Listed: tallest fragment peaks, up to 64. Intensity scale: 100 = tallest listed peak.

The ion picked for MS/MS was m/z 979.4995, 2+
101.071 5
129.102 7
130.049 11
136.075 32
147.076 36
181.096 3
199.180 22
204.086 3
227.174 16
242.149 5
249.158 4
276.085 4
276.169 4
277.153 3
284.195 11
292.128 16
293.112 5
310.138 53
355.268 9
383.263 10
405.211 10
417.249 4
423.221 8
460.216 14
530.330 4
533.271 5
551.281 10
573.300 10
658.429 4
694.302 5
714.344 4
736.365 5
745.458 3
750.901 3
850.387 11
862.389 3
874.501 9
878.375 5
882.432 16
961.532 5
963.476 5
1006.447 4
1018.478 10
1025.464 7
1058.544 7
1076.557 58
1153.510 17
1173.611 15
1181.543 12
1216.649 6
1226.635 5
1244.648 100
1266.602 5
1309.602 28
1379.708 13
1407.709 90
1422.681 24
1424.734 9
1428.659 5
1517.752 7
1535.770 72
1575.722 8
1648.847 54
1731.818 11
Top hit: IIGVFKSESDPAYQLYQ (almost certain)
Mods: none
Elemental formula: C91H136N20O28
Theoretical neutral mass: 1956.9833 Da
Explained intensity: 83%
Bond coverage: 15 of 16
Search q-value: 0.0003
Precursor neutral mass: 1956.984 Da
Labelled peaks:
101.071 5 immonium Q
129.102 7 unassigned
130.049 11 y1-17
136.075 32 immonium Y
147.076 36 y1
181.096 3 unassigned
199.180 22 a2
204.086 3 unassigned
227.174 16 b2
242.149 5 int QL
249.158 4 int LY-28
276.085 4 unassigned
276.169 4 int FK
277.153 3 int LY
284.195 11 b3
292.128 16 y2-18
293.112 5 y2-17
310.138 53 y2
355.268 9 a4
383.263 10 b4
405.211 10 y3-18
417.249 4 int IGVF
423.221 8 y3
460.216 14 int PAYQ
530.330 4 b5
533.271 5 y4-18
551.281 10 y4
573.300 10 int PAYQL
658.429 4 b6
694.302 5 unassigned
714.344 4 y5
736.365 5 int PAYQLY
745.458 3 b7
750.901 3 unassigned
850.387 11 unassigned
862.389 3 unassigned
874.501 9 b8
878.375 5 unassigned
882.432 16 y7
961.532 5 b9
963.476 5 unassigned
1006.447 4 unassigned
1018.478 10 unassigned
1025.464 7 unassigned
1058.544 7 b10-18
1076.557 58 b10
1153.510 17 unassigned
1173.611 15 b11
1181.543 12 unassigned
1216.649 6 a12
1226.635 5 b12-18
1244.648 100 b12
1266.602 5 unassigned
1309.602 28 unassigned
1379.708 13 a13
1407.709 90 b13
1422.681 24 unassigned
1424.734 9 unassigned
1428.659 5 y12
1517.752 7 b14-18
1535.770 72 b14
1575.722 8 y13
1648.847 54 b15
1731.818 11 y15

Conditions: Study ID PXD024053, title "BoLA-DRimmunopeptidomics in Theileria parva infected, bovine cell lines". The sample derives from Bos taurus. Was there a digestion step? No, the peptides were measured without protease treatment.